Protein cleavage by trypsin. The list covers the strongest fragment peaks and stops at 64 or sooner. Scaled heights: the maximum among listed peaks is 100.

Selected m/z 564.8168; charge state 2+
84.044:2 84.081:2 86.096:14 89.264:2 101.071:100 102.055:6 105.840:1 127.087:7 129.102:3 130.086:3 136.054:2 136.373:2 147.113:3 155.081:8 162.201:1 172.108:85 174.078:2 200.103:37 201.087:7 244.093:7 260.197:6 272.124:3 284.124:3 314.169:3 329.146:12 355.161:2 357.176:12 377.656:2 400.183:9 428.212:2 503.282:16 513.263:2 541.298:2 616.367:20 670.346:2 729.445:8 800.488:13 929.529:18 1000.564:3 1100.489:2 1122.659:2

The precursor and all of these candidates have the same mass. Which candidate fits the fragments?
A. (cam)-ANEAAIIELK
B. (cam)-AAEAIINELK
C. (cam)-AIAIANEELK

(cam)-AAEAIINELK, listed as B.

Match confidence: 85%
Fragment assignments: 84.044 E-H2O immonium; 84.081 K-NH3 immonium; 86.096 L/I immonium; 101.071 a1; 102.055 E immonium; 129.102 y1-H2O; 130.086 y1-NH3; 147.113 y1; 172.108 a2; 200.103 b2; 201.087 internal AE; 244.093 internal NE; 260.197 y2; 272.124 internal AEA; 314.169 internal EAI; 329.146 b3; 357.176 internal INE; 400.183 b4; 503.282 y4; 513.263 b5; 616.367 y5; 729.445 y6; 800.488 y7; 929.529 y8; 1000.564 y9